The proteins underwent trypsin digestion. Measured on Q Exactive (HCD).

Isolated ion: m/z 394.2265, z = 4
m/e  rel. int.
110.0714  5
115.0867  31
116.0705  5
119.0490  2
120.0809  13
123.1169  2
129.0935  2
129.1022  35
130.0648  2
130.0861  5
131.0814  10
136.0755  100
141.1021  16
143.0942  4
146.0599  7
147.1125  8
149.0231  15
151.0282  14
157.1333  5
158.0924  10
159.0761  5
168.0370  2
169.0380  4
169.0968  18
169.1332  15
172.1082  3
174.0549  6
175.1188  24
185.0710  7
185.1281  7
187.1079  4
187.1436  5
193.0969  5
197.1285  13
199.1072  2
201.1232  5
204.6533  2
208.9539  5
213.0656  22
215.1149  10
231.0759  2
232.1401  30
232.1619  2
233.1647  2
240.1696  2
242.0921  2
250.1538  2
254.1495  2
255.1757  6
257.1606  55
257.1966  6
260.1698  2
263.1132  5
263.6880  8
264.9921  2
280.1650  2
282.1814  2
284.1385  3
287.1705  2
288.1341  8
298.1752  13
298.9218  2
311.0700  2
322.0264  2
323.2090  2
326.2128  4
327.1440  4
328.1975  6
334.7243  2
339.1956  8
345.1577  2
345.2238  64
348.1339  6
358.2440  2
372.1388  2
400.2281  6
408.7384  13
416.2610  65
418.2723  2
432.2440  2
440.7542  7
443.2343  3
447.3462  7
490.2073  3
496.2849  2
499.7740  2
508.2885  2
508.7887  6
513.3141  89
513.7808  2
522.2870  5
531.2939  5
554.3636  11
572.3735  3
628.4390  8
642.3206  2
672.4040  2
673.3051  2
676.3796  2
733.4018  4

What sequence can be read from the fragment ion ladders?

Neutral precursor mass: 1572.877 Da, from m/z 394.2265 at charge 4+.

Beginning at water plus a proton (19.018), read the y ions from the C-terminus:
y1 175.1188: +156.1010 = R
y2 232.1401: +57.0213 = G
y3 345.2238: +113.0837 = L/I
y4 416.2610: +71.0372 = A
y5 513.3141: +97.0531 = P
y6 676.3796: +163.0655 = Y
y7 733.4018: +57.0222 = G
Delta (MH+ - last y): 840.48 = a stretch of undetermined residues

In the b series, reading runs from the N-terminus and begins at a proton (1.007):
b2 257.1966: +256.1893 = a gap consistent with K + K
b 554.3636: +297.1670 = a stretch of undetermined residues

Across the two ladders, b 554.3636 to the complement of y 733.4018: 287.13 = maybe M + R, or T + W; order not shown

Result: <256.1893><297.1670><287.13>GYPALGR, incomplete where a mass is shown. Leu and Ile weigh the same, so both are written L.

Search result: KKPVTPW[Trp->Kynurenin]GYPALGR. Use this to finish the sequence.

KK accounts for the 256.1893 gap (calc. 256.190).
PVT accounts for the 297.1670 gap (calc. 297.169).
PW[Trp->Kynurenin] accounts for the 287.13 gap (calc. 287.127).
Whole peptide: calculated 1572.878 Da, measured 1572.877.

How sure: 0.90
Peak identities: 129.1022 b_2 2+; 136.0755 Y immonium; 141.1021 internal PA-CO; 157.1333 internal AL-CO; 158.0924 y_1-NH3; 169.0968 internal PA; 169.1332 internal PV-CO; 175.1188 y_1; 185.1281 internal AL; 197.1285 internal PV; 199.1072 internal TP; 201.1232 internal VT; 215.1149 y_2-NH3; 232.1401 y_2; 240.1696 b_2-NH3; 257.1606 y_5 2+; 257.1966 b_2; 280.1650 internal PVT-H2O; 282.1814 internal PAL; 288.1341 internal PW[Trp->Kynurenin]; 298.1752 internal PVT; 326.2128 b_6 2+; 328.1975 y_3-NH3; 345.1577 internal PW[Trp->Kynurenin]G; 345.2238 y_3; 416.2610 y_4; 440.7542 b_8-H2O 2+; 496.2849 y_5-NH3; 513.3141 y_5; 522.2870 b_9-H2O 2+; 531.2939 b_9 2+; 554.3636 b_5; 642.3206 internal PVTPW[Trp->Kynurenin]G; 676.3796 y_6; 733.4018 y_7